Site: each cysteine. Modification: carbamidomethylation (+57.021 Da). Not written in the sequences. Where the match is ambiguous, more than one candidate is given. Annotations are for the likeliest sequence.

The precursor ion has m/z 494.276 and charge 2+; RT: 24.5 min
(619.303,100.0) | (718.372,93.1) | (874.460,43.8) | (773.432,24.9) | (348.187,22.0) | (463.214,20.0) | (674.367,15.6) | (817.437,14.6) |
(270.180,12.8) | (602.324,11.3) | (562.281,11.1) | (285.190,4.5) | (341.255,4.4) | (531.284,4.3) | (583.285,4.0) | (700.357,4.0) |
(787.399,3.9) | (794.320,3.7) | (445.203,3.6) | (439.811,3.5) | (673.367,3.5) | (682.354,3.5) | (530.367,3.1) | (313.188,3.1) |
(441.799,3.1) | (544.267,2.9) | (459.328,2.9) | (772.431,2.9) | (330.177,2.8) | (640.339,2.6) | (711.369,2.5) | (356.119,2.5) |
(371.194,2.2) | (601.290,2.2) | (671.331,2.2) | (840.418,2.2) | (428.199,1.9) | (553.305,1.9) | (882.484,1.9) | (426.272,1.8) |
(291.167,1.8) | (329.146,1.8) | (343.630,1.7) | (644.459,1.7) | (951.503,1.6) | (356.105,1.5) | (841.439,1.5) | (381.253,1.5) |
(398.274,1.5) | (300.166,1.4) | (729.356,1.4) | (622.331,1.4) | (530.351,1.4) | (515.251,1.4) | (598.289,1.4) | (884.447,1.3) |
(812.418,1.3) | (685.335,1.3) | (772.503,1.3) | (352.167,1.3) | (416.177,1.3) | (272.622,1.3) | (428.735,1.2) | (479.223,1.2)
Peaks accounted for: 619.30 [y7] | 718.37 [y8] | 874.46 [y10] | 348.19 [y4] | 463.21 [y5] | 817.44 [y9] | 270.18 [b3] | 562.28 [y6] | 700.36 [y8-H2O] | 445.20 [y5-H2O] | 313.19 [int(GVVG)] | 544.27 [y6-H2O] | 330.18 [y4-H2O] | 371.19 [int(VGVN[+0.9840])] | 601.29 [y7-H2O] | 426.27 [b5] | 291.17 [y3] | 329.15 [int(GVN[+0.9840]G)] | 841.44 [b10] | 398.27 [a5]
Proposed sequence: IGVVGVN[+0.9840]GSGK
Estimated probability: 99%
Explained intensity: 71%
Bond coverage: 9 of 10
Protein's organism: Caulobacter vibrioides
Precursor neutral mass: 986.537 Da
Stretches of unproven order: S9-G10

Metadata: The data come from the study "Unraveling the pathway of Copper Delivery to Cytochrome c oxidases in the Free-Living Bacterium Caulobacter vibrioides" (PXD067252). Sampled organism(s): Caulobacter vibrioides NA1000. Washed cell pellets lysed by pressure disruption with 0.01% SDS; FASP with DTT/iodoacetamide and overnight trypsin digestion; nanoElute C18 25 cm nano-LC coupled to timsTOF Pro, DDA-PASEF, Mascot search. Sample conditions: strain: NA1000; material: whole cells. Digestion of the proteins employed trypsin. Analysis was carried out on timsTOF Pro.